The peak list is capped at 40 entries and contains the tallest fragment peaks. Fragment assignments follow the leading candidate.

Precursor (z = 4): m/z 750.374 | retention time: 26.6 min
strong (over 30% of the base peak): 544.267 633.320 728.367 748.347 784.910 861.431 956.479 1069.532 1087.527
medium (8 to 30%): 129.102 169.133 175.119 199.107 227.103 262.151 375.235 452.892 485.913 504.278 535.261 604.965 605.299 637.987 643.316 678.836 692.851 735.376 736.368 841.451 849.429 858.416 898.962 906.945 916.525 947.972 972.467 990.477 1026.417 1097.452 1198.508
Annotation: {"y6": 748.347, "b18++": 956.479, "y7": 861.431, "y9++": 544.267, "y5": 633.320, "y9": 1087.527, "b20++": 1069.532, "b14++": 728.367, "b15++": 784.910, "b18+++": 637.987, "int(PE)": 227.103, "y8": 990.477, "y4": 504.278, "b17++": 898.962, "b13++": 692.851, "b14+++": 485.913, "y3": 375.235, "y1": 175.119, "b16++": 841.451, "b18-NH3++": 947.972, "y9-H2O++": 535.261, "y8-H2O": 972.467, "y2": 262.151, "int(PE-CO)": 199.107, "a2": 169.133}
Peptide: VPSGMHARPSVHQALLDDPELDEEISR
How sure: confident
Molecular formula: C127H204N38O44S
Bonds covered: 14 of 26
Protein: 3'-phosphate/5'-hydroxy nucleic acid ligase (Amuc_0909, B2UQK6)
Species: Akkermansia muciniphila
Stretches of unproven order: V1-Q13

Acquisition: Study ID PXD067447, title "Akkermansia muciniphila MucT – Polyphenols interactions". The sample derives from Akkermansia muciniphila ATCC BAA-835. The sample: strain: MucT (ATCC BAA-835); material: cells; medium: basal medium; treatment: vehicle control; time: 21 h. Proteolytic enzyme: trypsin. Setup: Orbitrap Exploris 480, HCD.